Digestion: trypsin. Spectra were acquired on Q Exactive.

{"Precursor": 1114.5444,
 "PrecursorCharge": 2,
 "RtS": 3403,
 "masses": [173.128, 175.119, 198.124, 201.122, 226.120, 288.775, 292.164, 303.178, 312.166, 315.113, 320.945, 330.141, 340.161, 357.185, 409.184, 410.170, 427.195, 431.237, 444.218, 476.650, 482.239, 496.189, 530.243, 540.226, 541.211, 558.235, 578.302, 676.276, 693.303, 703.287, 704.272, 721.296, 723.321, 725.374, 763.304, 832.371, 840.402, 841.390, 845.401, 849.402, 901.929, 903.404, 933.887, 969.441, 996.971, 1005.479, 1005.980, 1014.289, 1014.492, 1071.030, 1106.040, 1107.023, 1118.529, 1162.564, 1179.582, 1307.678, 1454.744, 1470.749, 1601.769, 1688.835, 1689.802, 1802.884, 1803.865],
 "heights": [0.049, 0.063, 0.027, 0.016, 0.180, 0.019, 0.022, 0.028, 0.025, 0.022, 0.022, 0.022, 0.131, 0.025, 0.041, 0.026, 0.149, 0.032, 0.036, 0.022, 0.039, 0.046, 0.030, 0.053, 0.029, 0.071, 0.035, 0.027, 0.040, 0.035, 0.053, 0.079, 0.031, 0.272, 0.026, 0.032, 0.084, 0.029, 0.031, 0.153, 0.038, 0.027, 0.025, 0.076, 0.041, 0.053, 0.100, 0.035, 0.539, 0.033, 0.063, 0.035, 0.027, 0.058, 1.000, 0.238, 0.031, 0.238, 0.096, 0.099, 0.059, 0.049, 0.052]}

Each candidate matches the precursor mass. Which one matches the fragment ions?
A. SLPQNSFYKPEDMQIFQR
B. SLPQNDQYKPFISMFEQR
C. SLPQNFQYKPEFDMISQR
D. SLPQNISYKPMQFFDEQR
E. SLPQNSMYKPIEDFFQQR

Best fit: E
Series b and y, matched ions: 9 for A, 8 for B, 8 for C, 10 for D and 17 for E.

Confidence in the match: 99%
Peaks accounted for:
a_2: 173.13
y_1: 175.12
internal PQ-CO: 198.12
b_2: 201.12
internal PQ: 226.12
internal YK: 292.16
y_2: 303.18
internal QNS: 330.14
internal PQN: 340.16
internal DFF: 410.17
internal PQNS: 427.20
y_3: 431.24
internal NSMY: 496.19
internal PQNSM: 558.24
y_4: 578.30
internal PQNSMY: 721.30
y_5: 725.37
y_6: 840.40
y_14^2: 901.93
b_8-H2O: 903.40
y_7: 969.44
y_16-H2O^2: 1005.48
y_16-NH3^2: 1005.98
y_16^2: 1014.49
y_17^2: 1071.03
precursor-NH3^2: 1106.04
y_9-NH3: 1162.56
y_9: 1179.58
y_10: 1307.68
y_11: 1470.75
y_12: 1601.77
y_13: 1688.84
y_14: 1802.88